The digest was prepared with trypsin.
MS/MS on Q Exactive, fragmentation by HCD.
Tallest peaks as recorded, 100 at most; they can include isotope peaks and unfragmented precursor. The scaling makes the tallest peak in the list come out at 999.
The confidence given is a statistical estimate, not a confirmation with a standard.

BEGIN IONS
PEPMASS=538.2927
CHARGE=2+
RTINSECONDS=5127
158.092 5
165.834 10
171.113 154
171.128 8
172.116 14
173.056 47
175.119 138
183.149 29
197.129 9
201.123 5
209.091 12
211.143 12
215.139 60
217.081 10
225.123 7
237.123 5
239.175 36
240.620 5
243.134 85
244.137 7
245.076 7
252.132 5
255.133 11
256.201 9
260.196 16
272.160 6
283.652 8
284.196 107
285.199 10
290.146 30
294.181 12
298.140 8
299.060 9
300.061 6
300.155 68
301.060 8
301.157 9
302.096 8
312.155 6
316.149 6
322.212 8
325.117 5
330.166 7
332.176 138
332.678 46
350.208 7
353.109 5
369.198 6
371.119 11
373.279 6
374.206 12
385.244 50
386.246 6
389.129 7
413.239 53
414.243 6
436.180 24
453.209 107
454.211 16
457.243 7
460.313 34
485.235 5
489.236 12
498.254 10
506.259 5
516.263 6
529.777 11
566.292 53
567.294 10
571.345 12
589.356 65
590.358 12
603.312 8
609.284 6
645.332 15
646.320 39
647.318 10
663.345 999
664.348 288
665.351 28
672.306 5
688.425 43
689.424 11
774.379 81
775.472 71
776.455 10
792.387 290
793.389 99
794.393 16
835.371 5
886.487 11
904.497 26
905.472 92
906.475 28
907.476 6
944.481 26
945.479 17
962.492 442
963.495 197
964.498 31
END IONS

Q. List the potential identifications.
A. {"IGIEPIYDR": "99%"}

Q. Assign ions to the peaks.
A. 175.12 y_1; 290.15 y_2; 453.21 y_3; 566.29 y_4; 283.65 y_4 2+; 663.35 y_5; 332.18 y_5 2+; 792.39 y_6; 905.47 y_7; 962.49 y_8; 171.11 b_2; 284.20 b_3; 413.24 b_4; 158.09 y_1-NH3; 436.18 y_3-NH3; 645.33 y_5-H2O; 646.32 y_5-NH3; 774.38 y_6-H2O; 944.48 y_8-H2O; 256.20 a_3; 385.24 a_4; 529.78 precursor-NH3 2+; 183.15 int. PI-CO; 211.14 int. PI; 215.14 int. IE-CO; 225.12 int. IE-H2O; 243.13 int. IE; 300.16 int. GIE; 374.21 int. PIY; 489.24 int. PIYD; 172.12 b_2 isotope; 244.14 int. IE isotope; 285.20 b_3 isotope; 301.16 int. GIE isotope; 332.68 y_5 2+ isotope; 386.25 a_4 isotope; 414.24 b_4 isotope; 454.21 y_3 isotope; 567.29 y_4 isotope; 647.32 y_5-NH3 isotope; 664.35 y_5 isotope; 665.35 y_5 2nd isotope; 793.39 y_6 isotope; 794.39 y_6 2nd isotope; 906.48 y_7 isotope; 907.48 y_7 2nd isotope; 945.48 y_8-H2O isotope; 963.50 y_8 isotope; 964.50 y_8 2nd isotope

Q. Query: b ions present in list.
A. b2, b3 and b4.